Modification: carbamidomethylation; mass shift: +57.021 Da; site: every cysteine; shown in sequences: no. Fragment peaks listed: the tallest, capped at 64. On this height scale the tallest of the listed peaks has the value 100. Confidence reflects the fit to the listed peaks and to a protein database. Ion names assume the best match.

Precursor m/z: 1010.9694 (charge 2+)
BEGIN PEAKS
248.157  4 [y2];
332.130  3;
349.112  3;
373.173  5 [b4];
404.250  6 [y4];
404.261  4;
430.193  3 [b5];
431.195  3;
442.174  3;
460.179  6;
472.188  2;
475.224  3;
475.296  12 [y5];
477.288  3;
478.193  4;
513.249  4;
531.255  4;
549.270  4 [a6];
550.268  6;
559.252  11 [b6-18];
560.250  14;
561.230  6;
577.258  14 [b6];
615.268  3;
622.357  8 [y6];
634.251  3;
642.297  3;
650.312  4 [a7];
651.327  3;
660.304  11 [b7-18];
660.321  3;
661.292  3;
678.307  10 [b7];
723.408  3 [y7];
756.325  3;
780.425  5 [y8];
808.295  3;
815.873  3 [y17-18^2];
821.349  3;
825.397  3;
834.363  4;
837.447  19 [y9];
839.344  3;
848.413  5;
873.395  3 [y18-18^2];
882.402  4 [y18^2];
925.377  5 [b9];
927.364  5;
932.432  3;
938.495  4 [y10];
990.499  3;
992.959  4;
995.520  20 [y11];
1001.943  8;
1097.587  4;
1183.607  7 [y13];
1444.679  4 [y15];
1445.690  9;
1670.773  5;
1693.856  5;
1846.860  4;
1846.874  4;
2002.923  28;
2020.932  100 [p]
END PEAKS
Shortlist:
  GTVDGFTCSTGTGGTFAGVTK | confident
Error: +1.7 ppm
Cleavages seen: 16 of 20
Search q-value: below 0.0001
Protein match: Cysteine synthase 1 (cys11, O59701)
Measured neutral mass: 2019.924 Da
Residues the ladder does not order: G1-V3, G18-V19, T20-K21

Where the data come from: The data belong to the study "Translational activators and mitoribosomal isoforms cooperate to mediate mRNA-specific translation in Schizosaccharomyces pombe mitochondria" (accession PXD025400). The sample under study is from Schizosaccharomyces pombe 927. Conditions of this sample: material: mitochondria; extract: anti-cMyc immunoprecipitate. Digestion was done with trypsin. Analysis was carried out on timsTOF Pro.